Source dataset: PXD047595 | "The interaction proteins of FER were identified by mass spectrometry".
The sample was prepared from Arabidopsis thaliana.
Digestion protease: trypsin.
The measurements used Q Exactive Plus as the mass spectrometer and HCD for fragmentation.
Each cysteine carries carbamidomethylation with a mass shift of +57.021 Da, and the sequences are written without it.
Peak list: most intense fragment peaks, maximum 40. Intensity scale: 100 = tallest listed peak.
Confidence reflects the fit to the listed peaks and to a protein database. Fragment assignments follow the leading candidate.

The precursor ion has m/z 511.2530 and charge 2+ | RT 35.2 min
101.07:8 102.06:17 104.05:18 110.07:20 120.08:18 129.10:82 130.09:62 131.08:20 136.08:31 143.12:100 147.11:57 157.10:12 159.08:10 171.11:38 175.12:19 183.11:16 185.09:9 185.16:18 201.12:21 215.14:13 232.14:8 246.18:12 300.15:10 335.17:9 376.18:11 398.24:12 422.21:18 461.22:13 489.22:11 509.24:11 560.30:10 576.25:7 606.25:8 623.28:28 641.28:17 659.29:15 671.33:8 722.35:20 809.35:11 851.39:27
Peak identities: 147.11 y1, 335.17 y3, 422.21 y4, 509.24 y5, 623.28 y6, 722.35 y7, 851.39 y8, 171.11 b2, 300.15 b3, 129.10 y1-H2O, 130.09 y1-NH3, 606.25 y6-NH3, 143.12 a2, 102.06 Imm-E, 104.05 Imm-M
Best match: AVEVNSSGMK (prob. 99%)
Theoretical neutral mass: 1020.4910 Da; Intensity explained: 59%; Bond coverage: 7 of 9; Precursor neutral mass: 1020.491 Da; Order taken from the database: A1-V2, G8-M9